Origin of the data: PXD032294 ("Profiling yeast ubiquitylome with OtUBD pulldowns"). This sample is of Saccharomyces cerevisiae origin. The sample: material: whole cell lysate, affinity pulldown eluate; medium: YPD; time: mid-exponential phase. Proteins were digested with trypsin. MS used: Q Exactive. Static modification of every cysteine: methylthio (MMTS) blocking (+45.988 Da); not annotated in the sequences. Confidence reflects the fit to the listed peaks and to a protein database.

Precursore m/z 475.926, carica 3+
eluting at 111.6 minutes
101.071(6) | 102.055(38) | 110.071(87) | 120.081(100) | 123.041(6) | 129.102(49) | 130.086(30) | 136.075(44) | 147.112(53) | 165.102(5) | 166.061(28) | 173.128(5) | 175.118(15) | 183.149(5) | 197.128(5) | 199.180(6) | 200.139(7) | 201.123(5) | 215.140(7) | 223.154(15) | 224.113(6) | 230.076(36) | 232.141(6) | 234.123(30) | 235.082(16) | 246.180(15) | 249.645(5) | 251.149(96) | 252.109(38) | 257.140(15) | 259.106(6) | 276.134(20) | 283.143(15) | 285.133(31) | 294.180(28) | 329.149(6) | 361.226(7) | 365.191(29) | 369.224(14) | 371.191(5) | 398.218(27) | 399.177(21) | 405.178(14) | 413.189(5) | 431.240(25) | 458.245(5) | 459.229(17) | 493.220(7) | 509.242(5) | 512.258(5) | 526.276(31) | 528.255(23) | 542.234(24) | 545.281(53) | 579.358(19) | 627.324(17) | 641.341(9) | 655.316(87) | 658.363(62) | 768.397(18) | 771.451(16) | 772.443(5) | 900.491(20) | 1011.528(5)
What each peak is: 101.071 (imm(Q)), 102.055 (imm(E)), 110.071 (imm(H)), 120.081 (imm(F)), 129.102 (y1-H2O), 130.086 (y1-NH3), 147.112 (y1), 223.154 (a2), 224.113 (NH-CO internal), 251.149 (b2), 252.109 (NH internal), 257.140 (HF-CO internal), 276.134 (FQ internal), 285.133 (HF internal), 294.180 (y2), 365.191 (INH internal), 371.191 (QEL internal), 398.218 (b3), 399.177 (NHF internal), 405.178 (FQE internal), 413.189 (HFQ internal), 431.240 (y3), 512.258 (INHF internal), 526.276 (b4), 528.255 (y4-NH3), 542.234 (HFQE internal), 545.281 (y4), 627.324 (a5), 641.341 (y5-NH3), 655.316 (b5), 658.363 (y5), 768.397 (b6), 771.451 (y6), 900.491 (y7), 1011.528 (y8-NH3)
Shortlist:
1. LHFQELINHFK [confident]
Calculated monoisotopic mass: 1424.7565 Da
Bond coverage: 9 of 10
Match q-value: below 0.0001
Source protein: Vacuole morphology and inheritance protein 14 (VAC14, Q06708)
Organism: Saccharomyces cerevisiae
Residues whose order the peaks leave open: L1-H2